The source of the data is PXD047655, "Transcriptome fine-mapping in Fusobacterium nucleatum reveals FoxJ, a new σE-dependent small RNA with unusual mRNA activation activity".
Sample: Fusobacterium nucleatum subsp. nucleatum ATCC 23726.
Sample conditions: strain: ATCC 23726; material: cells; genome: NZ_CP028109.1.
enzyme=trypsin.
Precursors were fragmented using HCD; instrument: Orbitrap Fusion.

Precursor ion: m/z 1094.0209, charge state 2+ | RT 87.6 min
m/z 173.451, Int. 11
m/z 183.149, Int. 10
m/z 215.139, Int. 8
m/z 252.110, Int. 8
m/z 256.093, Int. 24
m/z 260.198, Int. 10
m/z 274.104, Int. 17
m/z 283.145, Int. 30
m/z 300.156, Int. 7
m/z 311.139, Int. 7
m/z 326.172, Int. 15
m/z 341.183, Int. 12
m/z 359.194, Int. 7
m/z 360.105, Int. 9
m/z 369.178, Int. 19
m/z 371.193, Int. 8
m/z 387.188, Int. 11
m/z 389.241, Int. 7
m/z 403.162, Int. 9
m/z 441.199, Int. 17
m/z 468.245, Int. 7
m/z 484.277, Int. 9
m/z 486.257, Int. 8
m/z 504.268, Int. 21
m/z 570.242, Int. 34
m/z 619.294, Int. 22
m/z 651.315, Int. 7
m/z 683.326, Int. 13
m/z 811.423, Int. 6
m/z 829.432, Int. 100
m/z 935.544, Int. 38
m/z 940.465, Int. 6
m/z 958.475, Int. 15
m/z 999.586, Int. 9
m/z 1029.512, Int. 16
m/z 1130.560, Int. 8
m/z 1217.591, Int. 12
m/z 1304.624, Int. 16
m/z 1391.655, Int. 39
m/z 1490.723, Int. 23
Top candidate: YFN[+0.9840]GTIVSSSTAEPIDDEIK
Match confidence: strong
Modifications: deamidation on N3 | Elemental formula: C96H147N21O37 | Calculated mass: 2186.0267 Da | Mass error: +0.3 ppm | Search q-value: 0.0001 | Source protein: Methionine--tRNA ligase (metG, D5REW4) | Position in protein: 368-387 | Observed mass: 2186.027 Da
Annotated peaks:
m/z 173.451, Int. 11 [unassigned]
m/z 183.149, Int. 10 [unassigned]
m/z 215.139, Int. 8 [int(TI)]
m/z 252.110, Int. 8 [unassigned]
m/z 256.093, Int. 24 [int(N[+0.9840]GT-H2O)]
m/z 260.198, Int. 10 [y2]
m/z 274.104, Int. 17 [int(N[+0.9840]GT)]
m/z 283.145, Int. 30 [a2]
m/z 300.156, Int. 7 [unassigned]
m/z 311.139, Int. 7 [b2]
m/z 326.172, Int. 15 [int(PID)]
m/z 341.183, Int. 12 [unassigned]
m/z 359.194, Int. 7 [unassigned]
m/z 360.105, Int. 9 [int(DDE)]
m/z 369.178, Int. 19 [unassigned]
m/z 371.193, Int. 8 [unassigned]
m/z 387.188, Int. 11 [int(N[+0.9840]GTI)]
m/z 389.241, Int. 7 [y3]
m/z 403.162, Int. 9 [unassigned]
m/z 441.199, Int. 17 [int(PIDD)]
m/z 468.245, Int. 7 [unassigned]
m/z 484.277, Int. 9 [unassigned]
m/z 486.257, Int. 8 [y4-H2O]
m/z 504.268, Int. 21 [y4]
m/z 570.242, Int. 34 [int(PIDDE)]
m/z 619.294, Int. 22 [y5]
m/z 651.315, Int. 7 [unassigned]
m/z 683.326, Int. 13 [int(PIDDEI)]
m/z 811.423, Int. 6 [y7-H2O]
m/z 829.432, Int. 100 [y7]
m/z 935.544, Int. 38 [unassigned]
m/z 940.465, Int. 6 [y8-H2O]
m/z 958.475, Int. 15 [y8]
m/z 999.586, Int. 9 [unassigned]
m/z 1029.512, Int. 16 [y9]
m/z 1130.560, Int. 8 [y10]
m/z 1217.591, Int. 12 [y11]
m/z 1304.624, Int. 16 [y12]
m/z 1391.655, Int. 39 [y13]
m/z 1490.723, Int. 23 [y14]